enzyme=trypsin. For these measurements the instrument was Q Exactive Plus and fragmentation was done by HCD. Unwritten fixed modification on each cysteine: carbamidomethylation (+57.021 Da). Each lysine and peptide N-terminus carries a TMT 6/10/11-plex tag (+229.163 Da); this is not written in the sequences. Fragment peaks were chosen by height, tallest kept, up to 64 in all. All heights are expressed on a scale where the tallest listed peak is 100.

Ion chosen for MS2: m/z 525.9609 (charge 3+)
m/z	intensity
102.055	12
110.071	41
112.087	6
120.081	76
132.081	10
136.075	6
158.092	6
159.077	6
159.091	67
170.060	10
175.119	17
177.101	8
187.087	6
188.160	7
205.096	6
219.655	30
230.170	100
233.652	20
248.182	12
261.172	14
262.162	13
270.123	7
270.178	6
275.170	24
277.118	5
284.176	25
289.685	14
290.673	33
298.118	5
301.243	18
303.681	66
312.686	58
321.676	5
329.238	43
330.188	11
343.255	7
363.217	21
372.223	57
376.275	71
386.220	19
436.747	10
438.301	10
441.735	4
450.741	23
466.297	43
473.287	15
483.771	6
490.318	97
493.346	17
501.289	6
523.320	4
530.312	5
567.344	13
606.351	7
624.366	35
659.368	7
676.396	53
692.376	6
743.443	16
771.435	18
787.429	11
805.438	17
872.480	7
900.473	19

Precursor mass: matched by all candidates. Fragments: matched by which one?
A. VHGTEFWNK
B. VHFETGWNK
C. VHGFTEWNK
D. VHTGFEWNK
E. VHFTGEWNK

D, that is, VHTGFEWNK. Matches among the b and y ions: 12 for A, 8 for B, 13 for C, 15 for D and 11 for E.

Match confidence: confident, 99%
Identified fragments: {"intact tag": 230.170, "y2": 490.318, "imm(F)": 120.081, "y1": 376.275, "imm(W)": 159.091, "b4-H2O²⁺": 303.681, "b4²⁺": 312.686, "y3": 676.396, "b2": 466.297, "b1": 329.238, "imm(H)": 110.071, "b4": 624.366, "b3²⁺": 284.176, "b3-H2O²⁺": 275.170, "b6²⁺": 450.741, "b2²⁺": 233.652, "b6": 900.473, "b5²⁺": 386.220, "a1": 301.243, "b5": 771.435, "y4": 805.438, "a5": 743.443, "y2-NH3": 473.287, "b3": 567.344, "imm(E)": 102.055, "y4-H2O": 787.429, "y3-NH3²⁺": 330.188, "a2": 438.301, "internal GF-CO": 177.101, "a6": 872.480, "b4-H2O": 606.351, "y3-NH3": 659.368, "internal GF": 205.096, "internal TG": 159.077, "internal FE": 277.118, "b6-H2O²⁺": 441.735}